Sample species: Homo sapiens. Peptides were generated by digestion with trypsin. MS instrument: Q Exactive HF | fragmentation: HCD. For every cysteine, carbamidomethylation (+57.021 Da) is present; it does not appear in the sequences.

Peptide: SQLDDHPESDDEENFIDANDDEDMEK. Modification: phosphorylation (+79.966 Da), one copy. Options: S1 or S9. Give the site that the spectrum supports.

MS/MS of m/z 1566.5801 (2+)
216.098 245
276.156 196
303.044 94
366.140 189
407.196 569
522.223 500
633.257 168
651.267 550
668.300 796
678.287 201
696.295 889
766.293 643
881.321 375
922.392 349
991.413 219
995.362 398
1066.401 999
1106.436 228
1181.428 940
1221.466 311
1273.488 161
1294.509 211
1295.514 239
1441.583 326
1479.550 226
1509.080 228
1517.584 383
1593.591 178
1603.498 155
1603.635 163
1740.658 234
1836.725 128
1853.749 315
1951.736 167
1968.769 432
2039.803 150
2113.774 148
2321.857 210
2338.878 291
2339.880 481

With the modification at S9, the peptide reads SQLDDHPES[+79.9663]DDEENFIDANDDEDMEK. What is seen for b(2) at 216.098, b(6) at 696.295 and b(8) at 922.392 fits S9 and does not fit S1.

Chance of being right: 99%
Interpreted peaks:
ion	m/z
b(2)	216.098
y(2)	276.156
y(3)	407.196
y(4)	522.223
y(5)-H2O	633.257
y(5)	651.267
a(6)	668.300
b(6)-H2O	678.287
b(6)	696.295
y(6)	766.293
y(7)	881.321
b(8)	922.392
b(9)-H3PO4	991.413
y(8)	995.362
y(9)	1066.401
b(10)-H3PO4	1106.436
y(10)	1181.428
b(11)-H3PO4	1221.466
y(11)	1294.509
y(11)+i	1295.514
y(12)	1441.583
b(13)-H3PO4	1479.550
precursor-H3PO4²⁺	1517.584
b(14)-H3PO4	1593.591
b(15)-H3PO4	1740.658
b(16)-H3PO4	1853.749
b(16)	1951.736
b(17)-H3PO4	1968.769
b(18)-H3PO4	2039.803
y(20)-H3PO4	2338.878
y(20)-H3PO4+i	2339.880